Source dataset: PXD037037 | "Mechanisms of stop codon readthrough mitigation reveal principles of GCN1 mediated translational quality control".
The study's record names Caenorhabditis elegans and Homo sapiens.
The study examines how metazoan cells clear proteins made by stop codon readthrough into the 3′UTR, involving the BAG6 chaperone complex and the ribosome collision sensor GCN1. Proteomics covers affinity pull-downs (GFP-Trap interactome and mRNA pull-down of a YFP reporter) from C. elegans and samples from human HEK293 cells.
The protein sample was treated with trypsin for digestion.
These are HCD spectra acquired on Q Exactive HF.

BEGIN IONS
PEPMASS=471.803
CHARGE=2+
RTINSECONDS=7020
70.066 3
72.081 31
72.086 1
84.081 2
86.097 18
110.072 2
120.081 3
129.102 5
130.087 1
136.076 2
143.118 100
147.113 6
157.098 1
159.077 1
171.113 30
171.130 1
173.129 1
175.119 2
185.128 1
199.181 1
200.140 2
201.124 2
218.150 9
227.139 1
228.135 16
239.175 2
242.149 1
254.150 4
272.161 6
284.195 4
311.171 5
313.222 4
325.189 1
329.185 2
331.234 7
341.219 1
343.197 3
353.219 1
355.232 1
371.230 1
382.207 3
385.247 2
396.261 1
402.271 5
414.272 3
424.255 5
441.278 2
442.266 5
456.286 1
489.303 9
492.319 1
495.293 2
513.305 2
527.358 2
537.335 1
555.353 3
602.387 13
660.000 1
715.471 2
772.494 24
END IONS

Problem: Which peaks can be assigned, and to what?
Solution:
V immonium: 72.081
K-NH3 immonium: 84.081
L/I immonium: 86.097
y1-H2O: 129.102
y1-NH3: 130.087
a2: 143.118
y1: 147.113
VG internal: 157.098
SA internal: 159.077
b2: 171.113
AL internal: 185.128
a3: 200.140
y2-NH3: 201.124
y2: 218.150
b3: 228.135
LSA-H2O internal: 254.150
LSA internal: 272.161
GLL internal: 284.195
y3-H2O: 313.222
y3: 331.234
b4: 341.219
SALA internal: 343.197
GLLS internal: 371.230
y4-NH3: 385.247
y4: 402.271
y5: 489.303
y6: 602.387
y7: 715.471
y8: 772.494

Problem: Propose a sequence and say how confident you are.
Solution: AVGLLSALAK
ID confidence: 0.99

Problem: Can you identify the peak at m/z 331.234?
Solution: m/z: 331.234 | Ion: y3 | Description: the last 3 residues (LAK), charge 1+

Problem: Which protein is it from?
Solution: K Homology domain-containing protein (vgln-1, Q17832, Caenorhabditis elegans), residues 695 to 704.

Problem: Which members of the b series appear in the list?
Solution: b2, b3 and b4.

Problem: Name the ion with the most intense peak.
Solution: The peak at m/z 143.118 is a2: the first 2 residues (AV), charge 1+, minus CO.